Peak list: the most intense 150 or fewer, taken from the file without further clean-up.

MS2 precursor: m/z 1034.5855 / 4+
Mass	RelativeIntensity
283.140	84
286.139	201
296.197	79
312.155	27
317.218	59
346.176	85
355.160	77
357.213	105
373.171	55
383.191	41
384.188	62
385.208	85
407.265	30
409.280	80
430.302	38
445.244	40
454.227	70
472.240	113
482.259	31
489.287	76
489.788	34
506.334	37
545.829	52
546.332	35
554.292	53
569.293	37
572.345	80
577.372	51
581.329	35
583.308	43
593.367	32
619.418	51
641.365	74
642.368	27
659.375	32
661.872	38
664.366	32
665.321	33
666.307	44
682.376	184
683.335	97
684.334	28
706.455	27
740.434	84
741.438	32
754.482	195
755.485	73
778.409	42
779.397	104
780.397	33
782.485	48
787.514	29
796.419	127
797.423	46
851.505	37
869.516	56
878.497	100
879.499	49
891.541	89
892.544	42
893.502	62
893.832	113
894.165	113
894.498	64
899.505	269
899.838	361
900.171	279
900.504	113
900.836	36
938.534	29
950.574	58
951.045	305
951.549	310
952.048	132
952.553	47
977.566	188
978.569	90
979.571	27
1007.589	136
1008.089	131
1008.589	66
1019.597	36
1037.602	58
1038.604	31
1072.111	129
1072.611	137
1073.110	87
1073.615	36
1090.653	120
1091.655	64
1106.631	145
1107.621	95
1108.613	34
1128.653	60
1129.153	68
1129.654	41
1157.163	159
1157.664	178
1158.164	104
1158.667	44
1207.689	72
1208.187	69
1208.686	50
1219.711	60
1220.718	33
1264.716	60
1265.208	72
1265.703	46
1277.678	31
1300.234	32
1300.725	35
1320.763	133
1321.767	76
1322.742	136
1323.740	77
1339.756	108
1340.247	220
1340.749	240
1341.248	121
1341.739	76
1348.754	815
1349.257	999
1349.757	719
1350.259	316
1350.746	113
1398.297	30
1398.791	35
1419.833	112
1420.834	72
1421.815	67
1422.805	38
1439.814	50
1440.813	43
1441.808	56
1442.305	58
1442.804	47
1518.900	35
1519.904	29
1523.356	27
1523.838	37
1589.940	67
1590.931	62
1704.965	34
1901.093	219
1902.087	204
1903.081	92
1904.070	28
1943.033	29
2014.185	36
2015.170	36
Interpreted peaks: 283.140 is internal PAN | 286.139 is b3 | 296.197 is internal PVV | 312.155 is internal PVD | 317.218 is y3 | 357.213 is a4 | 373.171 is internal ADVS | 383.191 is internal PVDA | 384.188 is internal PANT | 385.208 is b4 | 407.265 is internal PIPV | 409.280 is internal IPVV | 430.302 is y4 | 454.227 is b5-H2O | 472.240 is b5 | 482.259 is internal PVDAV | 506.334 is internal PIPVV | 554.292 is internal PANTGL | 569.293 is b6 | 572.345 is internal PVVLY | 581.329 is internal PVDAVV | 619.418 is internal PIPVVL | 659.375 is internal PVVLYS | 664.366 is b7-H2O | 682.376 is b7 | 754.482 is y7 | 755.485 is y7 isotope | 878.497 is b9 | 879.499 is b9 isotope | 891.541 is y8 | 892.544 is y8 isotope | 899.505 is y26^3 | 899.838 is y26^3 isotope | 900.171 is y26^3 2nd isotope | 900.504 is y26^3 3rd isotope | 951.045 is y18^2 | 951.549 is y18^2 isotope | 952.048 is y18^2 2nd isotope | 952.553 is y18^2 3rd isotope | 977.566 is b10 | 978.569 is b10 isotope | 979.571 is b10 2nd isotope | 1007.589 is y19^2 | 1008.089 is y19^2 isotope | 1008.589 is y19^2 2nd isotope | 1019.597 is y9 | 1072.111 is y20^2 | 1072.611 is y20^2 isotope | 1073.110 is y20^2 2nd isotope | 1073.615 is y20^2 3rd isotope | 1090.653 is b11 | 1091.655 is b11 isotope | 1106.631 is y10 | 1128.653 is y21^2 | 1129.153 is y21^2 isotope | 1129.654 is y21^2 2nd isotope | 1157.163 is y22^2 | 1157.664 is y22^2 isotope | 1158.164 is y22^2 2nd isotope | 1158.667 is y22^2 3rd isotope | 1207.689 is y23^2 | 1208.187 is y23^2 isotope | 1208.686 is y23^2 2nd isotope | 1219.711 is y11 | 1220.718 is y11 isotope | 1264.716 is y24^2 | 1265.208 is y24^2 isotope | 1265.703 is y24^2 2nd isotope | 1300.234 is y25^2 | 1300.725 is y25^2 isotope | 1320.763 is y12 | 1321.767 is y12 isotope | 1322.742 is b13-H2O | 1323.740 is b13-H2O isotope | 1339.756 is y26-H2O^2 | 1340.247 is y26-NH3^2 | 1340.749 is y26-NH3^2 isotope | 1341.248 is y26-NH3^2 2nd isotope | 1341.739 is y26-NH3^2 3rd isotope | 1348.754 is y26^2 | 1349.257 is y26^2 isotope | 1349.757 is y26^2 2nd isotope | 1350.259 is y26^2 3rd isotope | 1398.297 is y27^2 | 1398.791 is y27^2 isotope | 1419.833 is y13 | 1420.834 is y13 isotope | 1421.815 is b14-H2O | 1439.814 is b14 | 1440.813 is b14 isotope | 1441.808 is y28^2 | 1442.305 is y28^2 isotope | 1442.804 is y28^2 2nd isotope | 1518.900 is y14 | 1519.904 is y14 isotope | 1589.940 is y15 | 1590.931 is y15 isotope | 1704.965 is y16 | 1901.093 is y18 | 1902.087 is y18 isotope | 1903.081 is y18 2nd isotope | 1904.070 is y18 3rd isotope | 2014.185 is y19
Possible identities:
1) VADVSPIPVVLYSVPANTGLELPVDAVVTLSQHPNIIGLK, almost certain
Elemental formula: C190H312N46O56; Mass error: +3.6 ppm; Explained intensity: 83%; Source protein: 4-hydroxy-2-oxoglutarate aldolase, mitochondrial (Hoga1, Q9DCU9); Organism: Mus musculus; Observed mass: 4134.313 Da; Order not shown by the fragments: V1-D3, P8-V9, P23-V24, P34-I36, G38-K40

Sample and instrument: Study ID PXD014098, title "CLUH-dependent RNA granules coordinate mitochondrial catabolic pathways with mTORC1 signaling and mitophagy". Organism: Mus musculus. Sample details: material: primary hepatocytes; genotype: liver-specific Cluh knockout. Digestion of the proteins employed trypsin. Instrument and fragmentation method: Q Exactive, HCD.